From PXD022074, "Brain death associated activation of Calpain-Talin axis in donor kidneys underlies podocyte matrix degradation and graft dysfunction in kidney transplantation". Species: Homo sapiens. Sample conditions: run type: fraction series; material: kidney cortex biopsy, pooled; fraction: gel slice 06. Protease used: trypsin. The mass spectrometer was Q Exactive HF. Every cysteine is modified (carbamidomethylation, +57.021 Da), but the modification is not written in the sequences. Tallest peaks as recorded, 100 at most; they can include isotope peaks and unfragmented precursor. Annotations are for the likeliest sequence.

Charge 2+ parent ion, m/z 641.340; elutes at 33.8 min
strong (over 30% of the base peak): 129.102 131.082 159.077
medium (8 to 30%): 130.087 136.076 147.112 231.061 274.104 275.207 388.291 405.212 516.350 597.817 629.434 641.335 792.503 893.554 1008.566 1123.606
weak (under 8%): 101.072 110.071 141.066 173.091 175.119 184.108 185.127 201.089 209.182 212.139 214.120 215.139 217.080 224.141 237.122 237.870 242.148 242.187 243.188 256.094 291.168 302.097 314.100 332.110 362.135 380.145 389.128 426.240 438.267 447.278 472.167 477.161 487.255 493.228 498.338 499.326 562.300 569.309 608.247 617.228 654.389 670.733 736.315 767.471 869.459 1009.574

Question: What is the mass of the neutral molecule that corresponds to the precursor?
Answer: M = (m/z − 1.00728) × 2 = 1280.665 Da.

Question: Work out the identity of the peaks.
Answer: y1+ +K (147.11); y2+ +K (275.21); y3+ +L (388.29); y4+ +Q (516.35); y5+ +L (629.43); y6+ +Y (792.50); y7+ +T (893.55); y7++ (447.28); y8+ +D (1008.57); y9+ +D (1123.61); y9++ (562.30); y10++ +A (597.82); b2+ +SA (159.08); b3+ +D (274.10); b4+ +D (389.13); y1-H2O+ (129.10); y1-NH3+ (130.09); y4-H2O+ (498.34); y4-NH3+ (499.33); y7-H2O++ (438.27); b2-H2O+ (141.07); b3-H2O+ (256.09); b5-H2O+ (472.17); a2+ (131.08); precursor++ (641.34); int(DT) (217.08); int(DD) (231.06); int(LQ) (242.15); int(LK) (242.19); int(ADD) (302.10); int(DDT-H2O) (314.10); int(DDT) (332.11); int(DTY-H2O) (362.14); int(DTY) (380.15); int(YLQ) (405.21); int(DTYL) (493.23); immonium Q (101.07); immonium Y (136.08); y8+ iso1 (1009.57)

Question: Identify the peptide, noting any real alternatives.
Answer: SADDTYLQLKK - very strong

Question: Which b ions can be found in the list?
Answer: b2, b3 and b4.